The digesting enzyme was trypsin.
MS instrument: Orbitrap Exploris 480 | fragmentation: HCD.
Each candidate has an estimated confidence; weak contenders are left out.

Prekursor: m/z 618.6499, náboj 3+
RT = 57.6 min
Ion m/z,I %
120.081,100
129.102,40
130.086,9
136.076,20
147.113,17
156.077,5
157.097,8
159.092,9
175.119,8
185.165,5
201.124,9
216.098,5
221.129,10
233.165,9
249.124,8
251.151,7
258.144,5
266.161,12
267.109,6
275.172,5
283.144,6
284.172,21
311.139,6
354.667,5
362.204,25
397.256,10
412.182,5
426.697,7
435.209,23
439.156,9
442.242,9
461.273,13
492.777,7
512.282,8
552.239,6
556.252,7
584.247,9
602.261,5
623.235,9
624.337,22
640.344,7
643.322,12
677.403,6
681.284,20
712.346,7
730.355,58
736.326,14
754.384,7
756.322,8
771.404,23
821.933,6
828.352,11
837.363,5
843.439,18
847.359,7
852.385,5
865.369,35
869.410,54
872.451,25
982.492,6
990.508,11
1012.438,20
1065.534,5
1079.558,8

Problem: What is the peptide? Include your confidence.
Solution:
* LGRDPTNDLTFYVSQK - confident

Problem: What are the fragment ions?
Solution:
  120.08 F immonium
  129.10 y(1)-18
  130.09 y(1)-17
  136.08 Y immonium
  147.11 y(1)
  216.10 internal TN
  221.13 internal TF-28
  249.12 internal TF
  258.14 y(2)-17
  275.17 y(2)
  283.14 internal FY-28
  311.14 internal FY
  362.20 y(3)
  426.70 b(8)-17^2
  435.21 b(8)^2
  442.24 b(4)
  461.27 y(4)
  624.34 y(5)
  640.34 b(6)
  754.38 b(7)
  771.40 y(6)
  852.39 b(8)-17
  869.41 b(8)
  872.45 y(7)
  982.49 b(9)
  1065.53 b(10)-18
Looks chimeric with: SPHEGDLEFISMDLHK [z=3] - y(2) 284.17, y(3) 397.26, y(4) 512.28, y(5) 643.32, y(6) 730.36, b(7) 736.33, y(7) 843.44, b(8) 865.37, y(8) 990.51, b(9) 1012.44